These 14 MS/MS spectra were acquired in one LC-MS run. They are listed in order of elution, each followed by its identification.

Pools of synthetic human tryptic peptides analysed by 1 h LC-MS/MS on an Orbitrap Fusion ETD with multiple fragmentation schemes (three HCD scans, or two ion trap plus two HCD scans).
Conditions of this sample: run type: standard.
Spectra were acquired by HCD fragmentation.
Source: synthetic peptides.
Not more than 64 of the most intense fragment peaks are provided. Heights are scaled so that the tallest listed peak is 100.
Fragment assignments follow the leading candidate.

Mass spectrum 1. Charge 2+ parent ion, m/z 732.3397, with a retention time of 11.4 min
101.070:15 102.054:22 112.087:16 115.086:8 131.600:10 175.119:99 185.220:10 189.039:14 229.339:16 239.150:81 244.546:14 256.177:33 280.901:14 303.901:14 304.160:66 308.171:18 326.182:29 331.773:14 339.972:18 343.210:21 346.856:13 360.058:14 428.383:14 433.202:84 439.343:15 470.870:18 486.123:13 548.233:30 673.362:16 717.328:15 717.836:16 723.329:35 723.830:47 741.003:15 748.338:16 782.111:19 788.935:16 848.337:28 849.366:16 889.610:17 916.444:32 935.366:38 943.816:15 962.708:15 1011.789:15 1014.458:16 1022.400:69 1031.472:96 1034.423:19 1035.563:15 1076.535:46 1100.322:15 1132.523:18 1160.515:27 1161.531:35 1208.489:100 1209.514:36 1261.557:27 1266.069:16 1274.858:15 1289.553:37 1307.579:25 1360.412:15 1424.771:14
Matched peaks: 1208.489 y11, 175.119 y1, 1031.472 b10, 433.202 y3, 239.150 b2-NH3, 1022.400 y9, 304.160 y2, 723.830 precursor-NH3++, 935.366 y8, 1289.553 b12, 723.329 precursor-H2O++, 256.177 b2, 916.444 b9, 548.233 y4, 326.182 b3-NH3, 848.337 y7, 1261.557 a12, 1160.515 b11, 102.054 imm E, 343.210 b3, 1132.523 a11, 112.087 imm R-NH3, 673.362 b7
Candidate: VRSVSSGNEDEER (99%)
Cleavages seen: 10 of 12; Measured neutral mass: 1462.665 Da

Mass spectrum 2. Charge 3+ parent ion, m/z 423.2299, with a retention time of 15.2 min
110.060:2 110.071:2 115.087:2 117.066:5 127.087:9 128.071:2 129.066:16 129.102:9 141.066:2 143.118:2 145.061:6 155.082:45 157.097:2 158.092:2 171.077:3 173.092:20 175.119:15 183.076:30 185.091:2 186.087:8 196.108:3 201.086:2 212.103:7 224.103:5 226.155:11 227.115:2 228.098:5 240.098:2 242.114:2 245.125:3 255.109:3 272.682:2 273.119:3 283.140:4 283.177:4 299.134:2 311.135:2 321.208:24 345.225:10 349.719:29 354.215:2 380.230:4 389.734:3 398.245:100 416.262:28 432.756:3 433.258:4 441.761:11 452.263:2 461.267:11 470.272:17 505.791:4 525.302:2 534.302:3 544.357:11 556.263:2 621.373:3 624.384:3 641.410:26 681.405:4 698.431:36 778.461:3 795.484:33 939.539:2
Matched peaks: 398.245 y8++, 155.082 int. PG, 698.431 y7, 795.484 y8, 183.076 b2-H2O, 349.719 y7++, 416.262 y4, 641.410 y6, 321.208 y6++, 173.092 a2, 470.272 y10++, 129.066 int. AG, 175.119 y1, 461.267 y10-H2O++, 441.761 y9++, 544.357 y5, 226.155 int. PK, 345.225 y3, 127.087 int. PG-CO, 186.087 int. GAG, 145.061 int. GS, 224.103 int. GSP-H2O, 117.066 int. GS-CO, 380.230 int. PGPK, 283.177 int. GPK, 505.791 y11++, 681.405 y7-NH3, 534.302 y12++, 273.119 int. GAGS, 778.461 y8-NH3, 432.756 y9-H2O++, 624.384 y6-NH3, 389.734 y8-NH3++, 201.086 b2, 939.539 y10, 240.098 b3-H2O, 354.215 int. GPKA, 158.092 y1-NH3, 242.114 int. GSP, 157.097 int. SP-CO, 311.135 b4-H2O, 272.682 y5++, 185.091 int. SP, 299.134 int. GSPG
Candidate: EAGAGSPGPKAGLR (99%)
Cleavages seen: 11 of 13; Measured neutral mass: 1266.668 Da

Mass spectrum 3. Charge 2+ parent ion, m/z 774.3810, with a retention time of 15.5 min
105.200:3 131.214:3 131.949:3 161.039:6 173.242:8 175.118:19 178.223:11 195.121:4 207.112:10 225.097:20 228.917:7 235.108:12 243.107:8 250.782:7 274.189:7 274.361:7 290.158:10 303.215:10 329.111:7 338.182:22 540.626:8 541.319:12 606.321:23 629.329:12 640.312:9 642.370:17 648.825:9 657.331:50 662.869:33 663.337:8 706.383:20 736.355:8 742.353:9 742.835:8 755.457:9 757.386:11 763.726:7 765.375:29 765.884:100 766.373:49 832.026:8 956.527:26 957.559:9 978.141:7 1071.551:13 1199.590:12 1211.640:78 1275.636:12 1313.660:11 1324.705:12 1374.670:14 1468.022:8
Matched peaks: 657.331 y11++, 765.375 precursor-H2O++, 956.527 y8, 175.118 y1, 642.370 y5, 1071.551 y9, 541.319 y4, 1199.590 y10, 235.108 b2, 1313.660 y11, 207.112 a2, 303.215 y2, 648.825 y11-NH3++, 755.457 y6
Candidate: SFNQDSNLTTHKR (99%)
Cleavages seen: 9 of 12; Measured neutral mass: 1546.747 Da

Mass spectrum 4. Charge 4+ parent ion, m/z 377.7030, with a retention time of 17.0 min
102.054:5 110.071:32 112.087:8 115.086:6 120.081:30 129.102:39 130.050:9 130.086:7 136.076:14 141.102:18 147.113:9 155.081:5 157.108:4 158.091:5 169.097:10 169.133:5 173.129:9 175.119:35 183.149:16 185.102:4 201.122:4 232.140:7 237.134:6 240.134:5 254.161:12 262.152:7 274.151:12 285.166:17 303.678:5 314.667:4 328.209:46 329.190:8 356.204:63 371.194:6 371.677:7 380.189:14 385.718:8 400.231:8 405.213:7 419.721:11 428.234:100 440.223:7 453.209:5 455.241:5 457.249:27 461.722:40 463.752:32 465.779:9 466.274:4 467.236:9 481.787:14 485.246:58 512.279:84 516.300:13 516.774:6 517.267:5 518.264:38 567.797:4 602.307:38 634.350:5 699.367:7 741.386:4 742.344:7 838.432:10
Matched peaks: 428.234 y7++, 512.279 y9++, 356.204 b4, 485.246 b5, 328.209 a4, 602.307 y5, 175.119 y1, 463.752 y8++, 457.249 a5, 141.102 int. PA-CO, 285.166 b3, 254.161 int. PR, 419.721 y7-NH3++, 838.432 y7-NH3, 169.097 int. PA, 467.236 b5-H2O, 112.087 imm R-NH3, 232.140 y2, 371.194 y6-NH3++, 455.241 y8-NH3++, 102.054 imm E, 158.091 y1-NH3, 741.386 y6-NH3, 157.108 y1-H2O, 567.797 y10-H2O++
Candidate: RAGAEPAPRPC[Carbamidomethyl]LGR (99%)
Cleavages seen: 8 of 13; Measured neutral mass: 1506.783 Da

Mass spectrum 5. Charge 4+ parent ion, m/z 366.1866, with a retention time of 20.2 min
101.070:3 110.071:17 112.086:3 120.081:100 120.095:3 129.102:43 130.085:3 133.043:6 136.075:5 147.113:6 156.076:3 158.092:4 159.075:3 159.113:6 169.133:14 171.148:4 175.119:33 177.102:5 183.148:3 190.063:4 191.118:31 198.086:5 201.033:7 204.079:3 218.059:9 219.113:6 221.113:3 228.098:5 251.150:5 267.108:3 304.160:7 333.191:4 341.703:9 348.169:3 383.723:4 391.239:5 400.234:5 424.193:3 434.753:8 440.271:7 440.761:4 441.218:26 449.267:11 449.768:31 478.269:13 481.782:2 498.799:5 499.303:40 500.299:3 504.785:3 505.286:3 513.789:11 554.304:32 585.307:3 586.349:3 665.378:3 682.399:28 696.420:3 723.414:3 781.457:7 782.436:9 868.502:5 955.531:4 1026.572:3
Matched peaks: 120.081 imm F, 175.119 y1, 554.304 y4, 191.118 a2, 682.399 y5, 441.218 y3, 110.071 imm H, 478.269 y8++, 513.789 y9++, 218.059 int. GC[Carbamidomethyl], 341.703 y5++, 434.753 y7++, 304.160 y2, 781.457 y6, 133.043 imm C(cam), 219.113 b2, 391.239 y6++, 251.150 int. IH, 868.502 y7, 955.531 y8, 190.063 int. GC[Carbamidomethyl]-CO, 333.191 y5-NH3++, 158.092 y1-NH3, 221.113 y3++, 159.075 int. AS, 505.286 y9-H2O++ isotope, 1026.572 y9, 424.193 y3-NH3, 112.086 imm R-NH3, 504.785 y9-H2O++, 267.108 int. HE, 665.378 y5-NH3
Candidate: AFGC[Carbamidomethyl]ASSVKIHER (99%)
Cleavages seen: 10 of 12; Measured neutral mass: 1460.717 Da

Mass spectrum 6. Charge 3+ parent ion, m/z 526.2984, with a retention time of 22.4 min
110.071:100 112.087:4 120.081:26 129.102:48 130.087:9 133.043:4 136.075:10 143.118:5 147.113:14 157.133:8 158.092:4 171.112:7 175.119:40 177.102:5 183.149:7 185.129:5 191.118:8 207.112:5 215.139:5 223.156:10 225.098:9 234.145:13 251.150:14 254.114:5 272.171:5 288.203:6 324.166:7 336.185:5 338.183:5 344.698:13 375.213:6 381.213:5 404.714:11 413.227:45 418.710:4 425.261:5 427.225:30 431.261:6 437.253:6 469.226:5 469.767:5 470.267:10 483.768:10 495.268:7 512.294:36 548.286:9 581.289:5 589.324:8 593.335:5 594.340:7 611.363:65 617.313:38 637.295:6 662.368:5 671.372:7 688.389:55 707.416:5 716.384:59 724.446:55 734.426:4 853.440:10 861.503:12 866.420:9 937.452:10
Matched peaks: 110.071 imm H, 611.363 y5, 716.384 b6, 688.389 a6, 724.446 y6, 175.119 y1, 617.313 b5, 512.294 y4, 427.225 b7++, 120.081 imm F, 251.150 int. HL, 861.503 y7, 223.156 int. HL-CO, 853.440 b7, 483.768 b8++, 225.098 int. SH, 589.324 a5, 191.118 a2, 671.372 y11-NH3++, 324.166 int. VSH, 594.340 y5-NH3, 495.268 y4-NH3, 437.253 int. HLVS, 431.261 y7++, 375.213 b3, 288.203 y2, 425.261 y3, 338.183 int. SHL, 707.416 y6-NH3, 158.092 y1-NH3, 112.087 imm R-NH3, 418.710 b7-NH3++
Candidate: AFRQNVHLVSHLR (99%)
Cleavages seen: 9 of 12; Measured neutral mass: 1575.873 Da

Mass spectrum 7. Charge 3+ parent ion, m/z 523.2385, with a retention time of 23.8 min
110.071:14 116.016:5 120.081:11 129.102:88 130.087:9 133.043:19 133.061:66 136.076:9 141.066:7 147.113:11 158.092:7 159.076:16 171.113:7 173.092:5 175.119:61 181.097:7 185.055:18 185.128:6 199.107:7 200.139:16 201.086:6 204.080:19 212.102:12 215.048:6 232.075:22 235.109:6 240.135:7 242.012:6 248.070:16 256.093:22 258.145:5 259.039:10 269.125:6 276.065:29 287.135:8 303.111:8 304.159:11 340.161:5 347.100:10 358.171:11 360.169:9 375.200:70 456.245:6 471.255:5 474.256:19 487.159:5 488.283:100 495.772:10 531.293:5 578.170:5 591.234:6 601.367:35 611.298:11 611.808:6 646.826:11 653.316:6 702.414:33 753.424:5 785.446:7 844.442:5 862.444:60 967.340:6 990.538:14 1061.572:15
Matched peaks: 488.283 y4, 375.200 y3, 175.119 y1, 862.444 y7, 601.367 y5, 702.414 y6, 276.065 b2, 232.075 int. C[Carbamidomethyl]A, 204.080 int. C[Carbamidomethyl]A-CO, 133.043 imm C(cam), 248.070 a2, 200.139 int. AK, 1061.572 y9, 990.538 y8, 358.171 y3-NH3, 646.826 y11++, 304.159 y2, 347.100 b3, 495.772 y8++, 360.169 int. C[Carbamidomethyl]AK, 303.111 int. AC[Carbamidomethyl]A, 287.135 y2-NH3, 158.092 y1-NH3, 185.128 int. IA, 201.086 int. AE, 967.340 b8, 531.293 y9++, 578.170 b5, 173.092 int. AE-CO, 471.255 y4-NH3, 844.442 y7-H2O
Candidate: DC[Carbamidomethyl]AC[Carbamidomethyl]AKC[Carbamidomethyl]TLIAER (99%)
Cleavages seen: 11 of 12; Measured neutral mass: 1566.694 Da

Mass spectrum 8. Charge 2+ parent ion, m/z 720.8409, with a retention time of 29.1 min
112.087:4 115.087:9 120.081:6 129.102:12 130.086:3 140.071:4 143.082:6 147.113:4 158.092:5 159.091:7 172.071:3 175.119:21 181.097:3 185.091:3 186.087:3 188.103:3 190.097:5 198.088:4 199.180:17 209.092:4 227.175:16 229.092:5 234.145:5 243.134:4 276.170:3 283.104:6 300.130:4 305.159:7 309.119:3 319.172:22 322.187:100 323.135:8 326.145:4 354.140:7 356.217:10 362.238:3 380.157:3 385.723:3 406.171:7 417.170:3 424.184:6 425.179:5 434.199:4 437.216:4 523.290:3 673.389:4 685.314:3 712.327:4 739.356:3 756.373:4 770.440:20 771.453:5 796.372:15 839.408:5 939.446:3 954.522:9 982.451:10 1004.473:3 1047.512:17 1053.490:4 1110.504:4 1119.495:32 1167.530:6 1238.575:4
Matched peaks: 322.187 y2, 1119.495 b11, 175.119 y1, 796.372 y6-NH3, 982.451 y7-NH3, 115.087 a2, 159.091 imm W, 354.140 b5-NH3, 305.159 y2-NH3, 1167.530 y10-NH3, 143.082 b2, 120.081 imm F, 158.092 y1-NH3, 425.179 b6-NH3, 229.092 int. NGG, 712.327 precursor-NH3++, 300.130 int. ANGG, 1110.504 y9-NH3, 1053.490 y8-NH3, 437.216 y3, 756.373 y5, 112.087 imm R-NH3, 172.071 int. NG, 1004.473 b10, 739.356 y5-NH3, 685.314 b8, 186.087 int. AN
Candidate: AANGGAWGYRDFR (90%)
Cleavages seen: 5 of 12; Measured neutral mass: 1439.667 Da

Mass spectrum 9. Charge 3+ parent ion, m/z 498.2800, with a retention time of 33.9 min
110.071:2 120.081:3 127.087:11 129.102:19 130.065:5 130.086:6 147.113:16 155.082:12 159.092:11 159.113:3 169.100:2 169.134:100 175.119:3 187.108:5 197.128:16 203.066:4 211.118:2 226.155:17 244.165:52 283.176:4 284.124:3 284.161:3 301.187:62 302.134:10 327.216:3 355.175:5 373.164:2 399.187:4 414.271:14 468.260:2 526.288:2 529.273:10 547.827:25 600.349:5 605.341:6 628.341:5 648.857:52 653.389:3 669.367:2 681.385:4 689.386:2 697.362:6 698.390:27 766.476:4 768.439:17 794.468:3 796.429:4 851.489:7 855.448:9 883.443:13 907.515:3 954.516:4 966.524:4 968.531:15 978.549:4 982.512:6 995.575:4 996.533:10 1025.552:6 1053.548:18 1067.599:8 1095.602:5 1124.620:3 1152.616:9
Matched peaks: 169.134 a2, 301.187 y3, 244.165 y2, 648.857 y12++, 698.390 y13++, 547.827 y10++, 129.102 y1-H2O, 226.155 y2-H2O, 768.439 y7, 147.113 y1, 197.128 b2, 414.271 y4, 155.082 int. GP, 159.092 imm W, 127.087 int. GP-CO, 302.134 int. VSD, 130.086 y1-NH3, 605.341 y11++, 187.108 int. VS, 355.175 int. PAW, 600.349 y5, 995.575 y9, 283.176 y3-H2O, 203.066 int. SD, 399.187 b4, 978.549 y9-NH3, 284.124 int. VSD-H2O, 284.161 b3, 907.515 y8-NH3, 327.216 int. VAR, 159.113 int. VS-CO, 689.386 y13-H2O++, 468.260 int. PAWL
Candidate: PVSDVARPAWLGPK (99%)
Cleavages seen: 11 of 13; Measured neutral mass: 1491.818 Da

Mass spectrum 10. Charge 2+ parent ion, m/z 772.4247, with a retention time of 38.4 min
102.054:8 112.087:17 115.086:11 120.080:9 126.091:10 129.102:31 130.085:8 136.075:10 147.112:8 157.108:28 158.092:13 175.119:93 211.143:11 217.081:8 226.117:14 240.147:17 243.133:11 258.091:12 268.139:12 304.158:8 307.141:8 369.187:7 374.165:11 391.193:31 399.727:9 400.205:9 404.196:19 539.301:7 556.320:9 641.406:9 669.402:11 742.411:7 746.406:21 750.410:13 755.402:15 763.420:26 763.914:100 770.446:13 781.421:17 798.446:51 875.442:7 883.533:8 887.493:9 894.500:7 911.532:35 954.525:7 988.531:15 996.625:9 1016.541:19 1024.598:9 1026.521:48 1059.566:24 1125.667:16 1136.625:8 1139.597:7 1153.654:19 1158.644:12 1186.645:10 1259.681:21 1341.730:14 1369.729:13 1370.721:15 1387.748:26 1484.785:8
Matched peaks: 763.914 precursor-NH3++, 175.119 y1, 798.446 b7, 911.532 b8, 391.193 y3, 157.108 y1-H2O, 763.420 precursor-H2O++, 1387.748 y12, 1059.566 y9, 746.406 y6, 1259.681 y11, 1153.654 b10, 781.421 b7-NH3, 112.087 imm R-NH3, 1125.667 a10, 1370.721 y12-NH3, 988.531 y8, 1341.730 a12, 158.092 y1-NH3, 770.446 a7, 1369.729 b12, 268.139 b2-NH3, 1158.644 y10, 374.165 y3-NH3, 243.133 int. LE, 669.402 b6, 556.320 b5, 399.727 b7++, 641.406 a6, 1136.625 b10-NH3, 217.081 int. ES, 304.158 y2, 102.054 imm E, 883.533 a8, 894.500 b8-NH3, 875.442 y7, 369.187 b3-NH3
Candidate: RQTVALELLESER (99%)
Cleavages seen: 11 of 12; Measured neutral mass: 1542.835 Da

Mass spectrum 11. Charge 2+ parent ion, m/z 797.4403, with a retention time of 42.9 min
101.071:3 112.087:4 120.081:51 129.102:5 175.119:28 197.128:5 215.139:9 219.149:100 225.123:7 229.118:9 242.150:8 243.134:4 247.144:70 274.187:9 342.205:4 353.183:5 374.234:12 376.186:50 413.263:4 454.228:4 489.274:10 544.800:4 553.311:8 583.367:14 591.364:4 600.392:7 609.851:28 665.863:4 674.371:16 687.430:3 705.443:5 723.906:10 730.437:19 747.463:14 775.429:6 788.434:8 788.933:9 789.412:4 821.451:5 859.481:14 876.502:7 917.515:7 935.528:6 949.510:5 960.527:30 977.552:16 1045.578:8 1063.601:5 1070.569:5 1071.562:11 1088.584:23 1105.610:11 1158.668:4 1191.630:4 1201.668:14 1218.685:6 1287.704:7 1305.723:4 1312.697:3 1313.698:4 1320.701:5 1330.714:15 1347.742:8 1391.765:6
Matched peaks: 219.149 a2, 247.144 b2, 120.081 imm F, 376.186 b3, 960.527 y8-NH3, 175.119 y1, 609.851 y10++, 1088.584 y9-NH3, 730.437 y6-NH3, 977.552 y8, 674.371 y11++, 1330.714 y11-NH3, 747.463 y6, 859.481 y7-NH3, 1201.668 y10-NH3, 583.367 y5-NH3, 374.234 y6++, 1105.610 y9, 723.906 y12++, 489.274 b4, 788.933 precursor-NH3++, 274.187 y2, 215.139 int. EL-CO, 229.118 int. VE, 242.150 int. LQ, 788.434 precursor-H2O++, 1347.742 y11, 553.311 y9++, 876.502 y7, 225.123 int. EL-H2O, 600.392 y5, 1218.685 y10, 1320.701 b11, 413.263 y3-NH3, 112.087 imm R-NH3, 544.800 y9-NH3++, 243.134 int. EL, 665.863 y11-NH3++, 342.205 int. VEL, 101.071 imm Q
Candidate: FVELQTEFGLRVR (99%)
Cleavages seen: 10 of 12; Measured neutral mass: 1592.866 Da

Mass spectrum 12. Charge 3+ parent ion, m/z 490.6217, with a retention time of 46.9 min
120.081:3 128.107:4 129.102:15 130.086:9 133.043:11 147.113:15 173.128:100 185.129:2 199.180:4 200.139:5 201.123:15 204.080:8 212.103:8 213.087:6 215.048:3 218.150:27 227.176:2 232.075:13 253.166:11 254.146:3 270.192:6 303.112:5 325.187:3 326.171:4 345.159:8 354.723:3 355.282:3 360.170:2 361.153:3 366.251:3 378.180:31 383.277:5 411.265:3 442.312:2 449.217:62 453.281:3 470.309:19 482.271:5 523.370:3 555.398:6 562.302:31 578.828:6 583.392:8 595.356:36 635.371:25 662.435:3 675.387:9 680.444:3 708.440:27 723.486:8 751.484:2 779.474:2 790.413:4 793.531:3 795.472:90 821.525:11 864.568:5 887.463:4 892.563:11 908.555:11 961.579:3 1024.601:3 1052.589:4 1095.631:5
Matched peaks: 173.128 a2, 795.472 b7, 449.217 y4, 378.180 y3, 562.302 y5, 218.150 y2, 635.371 y11++, 470.309 b4, 201.123 b2, 129.102 y1-H2O, 147.113 y1, 232.075 int. AC[Carbamidomethyl], 133.043 imm C(cam), 908.555 b8, 130.086 y1-NH3, 675.387 y6, 345.159 int. IAC[Carbamidomethyl], 204.080 int. AC[Carbamidomethyl]-CO, 583.392 b5, 213.087 int. PD, 555.398 a5, 578.828 y10++, 270.192 int. IR, 482.271 int. RLPD, 200.139 y2-H2O, 303.112 int. AC[Carbamidomethyl]A, 383.277 int. LIR, 790.413 y7, 199.180 int. LI-CO, 326.171 int. LPD, 887.463 y8, 680.444 b6, 453.281 b4-NH3, 361.153 y3-NH3, 662.435 b6-H2O, 360.170 y3-H2O, 185.129 int. IA, 227.176 int. LI, 442.312 a4
Candidate: SLIRLPDIIAC[Carbamidomethyl]AK (99%)
Cleavages seen: 11 of 12; Measured neutral mass: 1468.843 Da

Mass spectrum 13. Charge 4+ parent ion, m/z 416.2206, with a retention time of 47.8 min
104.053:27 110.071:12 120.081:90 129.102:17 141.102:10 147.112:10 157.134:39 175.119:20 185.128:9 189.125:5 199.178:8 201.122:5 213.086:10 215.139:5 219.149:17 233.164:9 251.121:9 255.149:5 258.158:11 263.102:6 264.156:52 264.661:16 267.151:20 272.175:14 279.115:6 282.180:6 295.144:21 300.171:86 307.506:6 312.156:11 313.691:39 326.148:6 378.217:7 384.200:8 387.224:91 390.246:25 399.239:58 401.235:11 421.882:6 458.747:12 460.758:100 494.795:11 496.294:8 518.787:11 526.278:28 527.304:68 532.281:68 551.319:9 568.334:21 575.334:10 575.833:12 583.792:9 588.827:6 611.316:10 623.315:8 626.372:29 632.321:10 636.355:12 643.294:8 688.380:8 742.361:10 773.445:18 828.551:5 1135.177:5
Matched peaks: 460.758 y7++, 387.224 y6++, 120.081 imm F, 300.171 b2, 527.304 y4, 399.239 b3, 264.156 y4++, 313.691 y5++, 626.372 y5, 526.278 y8++, 104.053 imm M, 390.246 y3, 295.144 int. FF, 267.151 int. FF-CO, 175.119 y1, 773.445 y6, 272.175 a2, 110.071 imm H, 312.156 int. VPD, 632.321 y10++, 213.086 int. PD, 742.361 b6, 611.316 b5, 583.792 y9++, 251.121 int. MF-CO, 496.294 b4, 384.200 int. FVH, 623.315 y10-H2O++, 378.217 y6-H2O++, 421.882 y10+++, 307.506 y7+++, 279.115 int. MF, 255.149 y4-H2O++
Candidate: IWVPDMFFVHSKR (99%)
Cleavages seen: 10 of 12; Measured neutral mass: 1660.853 Da

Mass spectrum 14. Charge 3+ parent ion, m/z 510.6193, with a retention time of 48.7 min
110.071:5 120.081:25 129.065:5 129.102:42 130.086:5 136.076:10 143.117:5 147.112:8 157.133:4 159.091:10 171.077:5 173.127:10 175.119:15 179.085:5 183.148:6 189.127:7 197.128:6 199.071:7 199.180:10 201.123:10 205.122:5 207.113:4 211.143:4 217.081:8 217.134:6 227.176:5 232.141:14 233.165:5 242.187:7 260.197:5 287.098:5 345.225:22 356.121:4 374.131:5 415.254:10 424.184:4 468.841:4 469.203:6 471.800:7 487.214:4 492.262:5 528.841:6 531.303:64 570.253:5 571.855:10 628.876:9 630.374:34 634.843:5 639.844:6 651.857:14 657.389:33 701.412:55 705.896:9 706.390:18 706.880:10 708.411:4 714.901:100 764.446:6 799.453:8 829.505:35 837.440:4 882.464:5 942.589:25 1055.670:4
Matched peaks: 714.901 y13++, 531.303 y4, 701.412 y6, 829.505 y7, 630.374 y5, 657.389 y12++, 942.589 y8, 345.225 y3, 706.390 y13-NH3++, 175.119 y1, 232.141 y2, 173.127 int. SL-CO, 199.180 int. LL-CO, 201.123 int. SL, 415.254 y7++, 571.855 y10++, 159.091 imm W, 705.896 y13-H2O++, 628.876 y11++, 217.081 b2, 199.071 b2-H2O, 242.187 int. LK, 471.800 y8++, 374.131 int. DGNS, 570.253 b6-H2O, 882.464 b9-H2O, 287.098 int. DGN, 227.176 int. LL, 1055.670 y9
Candidate: TDGNSLLKAVWLGR (99%)
Cleavages seen: 13 of 13; Measured neutral mass: 1528.836 Da